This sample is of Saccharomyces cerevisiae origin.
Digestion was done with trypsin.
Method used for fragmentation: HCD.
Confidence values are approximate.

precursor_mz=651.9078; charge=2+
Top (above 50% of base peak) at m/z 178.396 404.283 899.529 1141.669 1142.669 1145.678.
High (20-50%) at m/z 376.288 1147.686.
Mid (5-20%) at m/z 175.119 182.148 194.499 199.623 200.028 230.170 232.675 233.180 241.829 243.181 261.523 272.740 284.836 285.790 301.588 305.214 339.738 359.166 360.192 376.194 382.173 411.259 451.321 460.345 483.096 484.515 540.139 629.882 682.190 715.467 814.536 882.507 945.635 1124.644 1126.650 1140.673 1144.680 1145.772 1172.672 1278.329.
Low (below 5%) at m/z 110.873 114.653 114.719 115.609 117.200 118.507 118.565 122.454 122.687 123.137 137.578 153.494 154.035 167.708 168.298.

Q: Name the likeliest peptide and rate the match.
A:
- [TMTpro]-VPTLVINSR (prob. 0.95)

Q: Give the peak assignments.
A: 175.119 = y1, 305.214 = whole tag, 359.166 = y3-NH3, 376.194 = y3, 376.288 = a1, 404.283 = b1, 411.259 = PTLV internal, 715.467 = b4, 814.536 = b5, 882.507 = y8-NH3, 899.529 = y8

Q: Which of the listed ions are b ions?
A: b1, b4 and b5.

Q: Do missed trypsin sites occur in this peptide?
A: It has none.

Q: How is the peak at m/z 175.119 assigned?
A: Assignment for m/z 175.119: y1, i.e. the last residue (R), charge 1+.